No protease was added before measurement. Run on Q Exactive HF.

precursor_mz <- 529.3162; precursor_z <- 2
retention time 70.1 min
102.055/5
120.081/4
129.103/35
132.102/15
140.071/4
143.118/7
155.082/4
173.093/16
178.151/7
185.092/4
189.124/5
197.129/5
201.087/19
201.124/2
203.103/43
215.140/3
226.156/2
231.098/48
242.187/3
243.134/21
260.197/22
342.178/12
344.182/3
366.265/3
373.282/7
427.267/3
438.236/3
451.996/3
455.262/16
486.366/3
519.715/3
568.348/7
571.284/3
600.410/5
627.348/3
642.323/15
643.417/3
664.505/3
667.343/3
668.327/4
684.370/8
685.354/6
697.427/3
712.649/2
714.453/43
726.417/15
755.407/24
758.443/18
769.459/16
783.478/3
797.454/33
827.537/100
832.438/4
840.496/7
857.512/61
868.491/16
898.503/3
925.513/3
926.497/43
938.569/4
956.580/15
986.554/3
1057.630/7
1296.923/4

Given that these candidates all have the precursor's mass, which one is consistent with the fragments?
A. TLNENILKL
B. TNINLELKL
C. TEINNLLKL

C, sequence TEINNLLKL. Matching b and y ions: 8 for A, 5 for B and 11 for C.

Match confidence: high, 99%
Peaks accounted for: 102.055 = imm(E) | 132.102 = y(1) | 203.103 = a(2) | 215.140 = int. EI-28 | 231.098 = b(2) | 242.187 = y(2)-18 | 243.134 = int. EI | 260.197 = y(2) | 342.178 = int. INN | 344.182 = b(3) | 373.282 = y(3) | 455.262 = int. INNL | 486.366 = y(4) | 600.410 = y(5) | 667.343 = b(6)-18 | 668.327 = b(6)-17 | 685.354 = b(6) | 697.427 = y(6)-17 | 714.453 = y(6) | 827.537 = y(7) | 938.569 = y(8)-18 | 956.580 = y(8) | 1057.630 = parent
Probably co-isolated: AEVDRLLEI [z=2] - 201.087 = b(2) | 571.284 = b(5) | 643.417 = y(5) | 684.370 = b(6) | 758.443 = y(6) | 797.454 = b(7) | 857.512 = y(7) | 926.497 = b(8) | 986.554 = y(8)